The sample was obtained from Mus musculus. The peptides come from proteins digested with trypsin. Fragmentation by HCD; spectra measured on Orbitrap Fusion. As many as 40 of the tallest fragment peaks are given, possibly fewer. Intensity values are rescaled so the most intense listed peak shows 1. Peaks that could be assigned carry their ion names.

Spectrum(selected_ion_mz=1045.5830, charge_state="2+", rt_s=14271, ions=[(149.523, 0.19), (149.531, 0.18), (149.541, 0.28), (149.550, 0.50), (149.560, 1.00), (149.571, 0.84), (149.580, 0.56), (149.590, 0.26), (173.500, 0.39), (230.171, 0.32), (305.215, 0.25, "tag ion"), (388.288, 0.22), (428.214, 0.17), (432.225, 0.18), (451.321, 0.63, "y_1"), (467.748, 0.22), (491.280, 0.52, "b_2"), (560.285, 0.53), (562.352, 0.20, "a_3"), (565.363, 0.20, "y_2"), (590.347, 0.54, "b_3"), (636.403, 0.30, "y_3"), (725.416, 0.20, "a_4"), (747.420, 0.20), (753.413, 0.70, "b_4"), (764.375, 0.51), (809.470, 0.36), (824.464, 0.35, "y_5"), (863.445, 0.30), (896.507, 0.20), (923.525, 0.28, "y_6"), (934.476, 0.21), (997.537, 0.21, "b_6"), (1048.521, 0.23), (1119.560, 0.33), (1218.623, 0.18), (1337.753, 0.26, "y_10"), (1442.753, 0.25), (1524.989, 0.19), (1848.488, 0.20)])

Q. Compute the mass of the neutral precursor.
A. 2089.151 Da. Working: subtract the proton mass 1.00728 from the m/z, then multiply by 2.

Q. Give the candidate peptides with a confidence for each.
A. [TMTpro]-GEVYPFGIVGMANK[TMTpro], 0.99